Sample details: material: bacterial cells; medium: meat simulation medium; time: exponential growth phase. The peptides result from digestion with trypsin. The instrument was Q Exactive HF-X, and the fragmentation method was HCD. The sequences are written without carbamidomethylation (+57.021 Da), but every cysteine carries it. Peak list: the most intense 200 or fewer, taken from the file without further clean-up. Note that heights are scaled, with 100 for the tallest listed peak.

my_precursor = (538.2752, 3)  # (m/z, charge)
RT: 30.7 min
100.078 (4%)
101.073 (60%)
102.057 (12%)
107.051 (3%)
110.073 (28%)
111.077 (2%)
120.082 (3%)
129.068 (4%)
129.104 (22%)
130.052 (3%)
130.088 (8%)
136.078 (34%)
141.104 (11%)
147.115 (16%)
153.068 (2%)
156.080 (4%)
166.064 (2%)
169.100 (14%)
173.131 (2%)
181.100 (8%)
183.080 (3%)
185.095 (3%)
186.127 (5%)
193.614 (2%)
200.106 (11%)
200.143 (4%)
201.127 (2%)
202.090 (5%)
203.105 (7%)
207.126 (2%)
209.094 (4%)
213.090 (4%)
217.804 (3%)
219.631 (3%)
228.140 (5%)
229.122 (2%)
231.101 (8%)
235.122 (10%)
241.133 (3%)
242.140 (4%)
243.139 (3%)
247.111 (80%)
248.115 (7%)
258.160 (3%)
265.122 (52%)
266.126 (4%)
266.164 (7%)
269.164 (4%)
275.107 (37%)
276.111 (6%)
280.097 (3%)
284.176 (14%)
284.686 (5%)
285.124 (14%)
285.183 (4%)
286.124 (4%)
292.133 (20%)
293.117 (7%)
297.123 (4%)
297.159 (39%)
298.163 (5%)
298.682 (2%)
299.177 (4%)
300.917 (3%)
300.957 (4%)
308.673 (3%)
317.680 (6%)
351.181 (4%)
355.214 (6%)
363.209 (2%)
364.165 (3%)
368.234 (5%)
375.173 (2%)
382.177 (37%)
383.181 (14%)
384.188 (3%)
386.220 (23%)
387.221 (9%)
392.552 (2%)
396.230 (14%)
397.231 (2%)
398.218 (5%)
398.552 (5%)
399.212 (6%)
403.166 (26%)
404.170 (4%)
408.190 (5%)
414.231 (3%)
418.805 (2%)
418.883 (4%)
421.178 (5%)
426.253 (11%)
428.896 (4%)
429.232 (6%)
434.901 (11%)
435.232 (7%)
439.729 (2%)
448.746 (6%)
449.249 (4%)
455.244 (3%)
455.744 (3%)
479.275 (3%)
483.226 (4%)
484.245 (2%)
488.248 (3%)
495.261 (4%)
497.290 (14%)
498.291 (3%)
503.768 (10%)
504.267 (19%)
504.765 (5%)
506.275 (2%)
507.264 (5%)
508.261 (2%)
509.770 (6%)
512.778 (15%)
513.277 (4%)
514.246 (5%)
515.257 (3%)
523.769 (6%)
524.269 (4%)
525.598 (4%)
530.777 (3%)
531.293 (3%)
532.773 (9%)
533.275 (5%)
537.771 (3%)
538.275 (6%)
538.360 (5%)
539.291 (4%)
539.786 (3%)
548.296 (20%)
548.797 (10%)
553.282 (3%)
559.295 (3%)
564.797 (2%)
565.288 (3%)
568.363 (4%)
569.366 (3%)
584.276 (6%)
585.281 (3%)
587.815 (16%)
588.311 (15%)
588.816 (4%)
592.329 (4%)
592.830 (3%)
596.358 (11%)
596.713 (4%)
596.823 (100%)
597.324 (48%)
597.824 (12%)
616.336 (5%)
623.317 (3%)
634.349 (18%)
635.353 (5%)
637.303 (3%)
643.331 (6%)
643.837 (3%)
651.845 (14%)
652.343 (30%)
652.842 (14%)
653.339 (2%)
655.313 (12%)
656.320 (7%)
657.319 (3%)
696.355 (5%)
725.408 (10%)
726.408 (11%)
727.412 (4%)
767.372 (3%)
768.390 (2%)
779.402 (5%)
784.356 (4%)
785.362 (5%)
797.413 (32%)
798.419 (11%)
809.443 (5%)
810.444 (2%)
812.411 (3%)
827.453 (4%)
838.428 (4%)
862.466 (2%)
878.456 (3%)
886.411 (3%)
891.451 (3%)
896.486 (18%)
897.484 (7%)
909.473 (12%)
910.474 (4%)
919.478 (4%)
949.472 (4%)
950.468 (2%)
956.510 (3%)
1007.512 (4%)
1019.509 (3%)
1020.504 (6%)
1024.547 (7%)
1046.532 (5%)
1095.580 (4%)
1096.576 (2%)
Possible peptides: {"EYQPAQVYHAAAHK": "99%"}
Mods: none
Molecular formula: C73H105N21O21
Mass error: +15.1 ppm
Matched intensity: 55%
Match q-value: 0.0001
Neutral mass: 1611.804 Da
Order taken from the database: none
Explained peaks:
* 101.07 = imm Q
* 102.06 = a(1)
* 110.07 = imm H
* 111.08 = imm H isotope
* 129.10 = y(1)-H2O
* 130.09 = y(1)-NH3
* 136.08 = imm Y
* 141.10 = internal-PA-CO
* 147.12 = y(1)
* 169.10 = internal-PA
* 200.11 = internal-AQ
* 265.12 = a(2)
* 266.13 = a(2) isotope
* 266.16 = y(2)-H2O
* 275.11 = b(2)-H2O
* 276.11 = b(2)-H2O isotope
* 284.18 = y(2)
* 292.13 = internal-YQ
* 293.12 = b(2)
* 297.16 = internal-QPA
* 298.16 = internal-QPA isotope
* 299.18 = internal-AQV
* 317.68 = y(6)++
* 351.18 = internal-HAAA
* 355.21 = y(3)
* 396.23 = internal-PAQV
* 397.23 = internal-PAQV isotope
* 398.22 = y(11)+++
* 398.55 = y(11)+++ isotope
* 399.21 = y(7)++
* 403.17 = b(3)-H2O
* 404.17 = b(3)-H2O isotope
* 421.18 = b(3)
* 426.25 = y(4)
* 448.75 = y(8)++
* 449.25 = y(8)++ isotope
* 495.26 = y(13)+++
* 497.29 = y(5)
* 498.29 = y(5) isotope
* 504.27 = y(9)-NH3++
* 504.77 = y(9)-NH3++ isotope
* 512.78 = y(9)++
* 513.28 = y(9)++ isotope
* 538.28 = prec+++
* 548.30 = y(10)++
* 548.80 = y(10)++ isotope
* 559.30 = internal-PAQVY
* 596.82 = y(11)++
* 597.32 = y(11)++ isotope
* 597.82 = y(11)++ 2nd isotope
* 634.35 = y(6)
* 635.35 = y(6) isotope
* 652.34 = y(12)-NH3++
* 652.84 = y(12)-NH3++ isotope
* 653.34 = y(12)-NH3++ 2nd isotope
* 696.36 = internal-PAQVYH
* 797.41 = y(7)
* 798.42 = y(7) isotope
* 896.49 = y(8)
* 897.48 = y(8) isotope
* 1007.51 = y(9)-NH3
* 1024.55 = y(9)
* 1095.58 = y(10)
* 1096.58 = y(10) isotope
Apparently also in the isolation window: TRQPLETEATTPHE/3 at m/z 537.27, with b(2) 258.16, y(2) 285.12, y(3) 382.18, b(3) 386.22, y(4) 483.23, y(5) 584.28, b(5) 596.36, y(6) 655.31, b(6) 725.41, y(7) 784.36